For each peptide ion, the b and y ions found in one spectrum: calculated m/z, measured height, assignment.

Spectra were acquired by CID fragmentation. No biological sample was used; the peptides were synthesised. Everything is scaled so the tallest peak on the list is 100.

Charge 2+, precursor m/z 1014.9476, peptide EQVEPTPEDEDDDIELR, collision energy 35
288.203,2 (y2)
357.177,3 (b3)
417.246,10 (y3)
486.219,9 (b4)
530.330,6 (y4)
645.357,8 (y5)
673.291,33 (y11++)
684.320,8 (b6)
723.815,3 (y12++)
760.384,7 (y6)
772.342,73 (y13++)
836.863,26 (y14++)
875.411,11 (y7)
886.397,13 (y15++)
910.415,3 (b8)
1004.453,9 (y8)
1119.480,16 (y9)
1154.485,2 (b10)
1248.523,3 (y10)
1269.512,2 (b11)
1345.575,98 (y11)
1384.539,3 (b12)
1446.623,5 (y12)
1499.566,2 (b13)
1543.676,100 (y13)
1612.650,3 (b14)
1672.718,9 (y14)
1741.692,2 (b15)
1771.787,3 (y15)
1854.776,2 (b16)

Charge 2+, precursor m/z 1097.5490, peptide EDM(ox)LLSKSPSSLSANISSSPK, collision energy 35
331.198,2 (y3)
392.112,4 (b3)
505.262,12 (y5)
545.791,2 (y11++)
552.766,1 (b10++)
596.282,5 (b11++)
618.280,12 (b5)
705.312,10 (b6)
732.389,4 (y7)
745.396,3 (y15++)
788.880,7 (b15++)
803.426,6 (y8)
833.407,2 (b7)
845.455,3 (y17++)
888.938,3 (b17++)
890.458,15 (y9)
901.997,3 (y18++)
920.439,14 (b8)
932.454,3 (b18++)
975.970,36 (b19++)
1003.542,7 (y10)
1017.492,5 (b9)
1024.496,4 (b20++)
1033.028,8 (y20++)
1090.574,3 (y11)
1177.606,2 (y12)
1191.556,1 (b11)
1274.659,95 (y13)
1304.640,2 (b12)
1361.691,100 (y14)
1391.672,2 (b13)
1462.709,2 (b14)
1489.786,20 (y15)
1576.818,34 (y16)
1689.902,7 (y17)
1802.986,1 (y18)
1863.900,3 (b18)
1950.932,5 (b19)

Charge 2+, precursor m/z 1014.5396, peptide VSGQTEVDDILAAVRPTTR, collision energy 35
372.188,1 (b4)
473.235,3 (b5)
474.267,24 (y4)
492.801,2 (y9++)
549.343,72 (y10++)
602.278,3 (b6)
606.857,100 (y11++)
630.368,5 (y5)
664.370,4 (y12++)
701.346,8 (b7)
713.904,25 (y13++)
729.437,5 (y6)
778.426,4 (y14++)
800.474,8 (y7)
816.373,9 (b8)
826.436,4 (b16++)
828.949,12 (y15++)
871.511,12 (y8)
892.979,7 (y16++)
921.489,25 (y17++)
927.484,4 (b18++)
931.400,27 (b9)
965.005,9 (y18++)
984.595,12 (y9)
1044.484,2 (b10)
1097.679,85 (y10)
1157.568,4 (b11)
1212.706,36 (y11)
1228.606,1 (b12)
1299.643,2 (b13)
1327.733,5 (y12)
1398.711,5 (b14)
1554.812,26 (b15)
1555.844,4 (y14)
1656.891,2 (y15)
1752.913,2 (b17)
1784.950,3 (y16)
1853.960,9 (b18)

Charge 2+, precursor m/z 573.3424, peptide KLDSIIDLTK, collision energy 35
242.186,7 (b2)
248.160,7 (y2)
357.213,19 (b3)
361.245,44 (y3)
444.245,2 (b4)
476.271,15 (y4)
500.290,2 (b9++)
557.329,9 (b5)
589.356,22 (y5)
670.413,9 (b6)
702.440,9 (y6)
785.440,57 (b7)
789.472,46 (y7)
898.524,15 (b8)
904.499,100 (y8)
999.572,22 (b9)
1017.583,93 (y9)

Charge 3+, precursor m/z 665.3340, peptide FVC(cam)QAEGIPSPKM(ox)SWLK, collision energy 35
247.144,6 (b2)
404.723,1 (y6++)
407.175,5 (b3)
453.249,2 (y7++)
496.765,2 (y8++)
535.233,3 (b4)
545.292,14 (y9++)
601.834,4 (y10++)
606.270,3 (b5)
630.344,10 (y11++)
657.829,10 (b12++)
694.866,13 (y12++)
730.384,20 (y13++)
731.347,9 (b13++)
735.313,3 (b6)
774.863,3 (b14++)
792.334,2 (b7)
794.414,21 (y14++)
808.439,1 (y6)
867.903,3 (b15++)
874.429,100 (y15++)
905.419,4 (b8)
924.445,4 (b16++)
1089.503,4 (b10)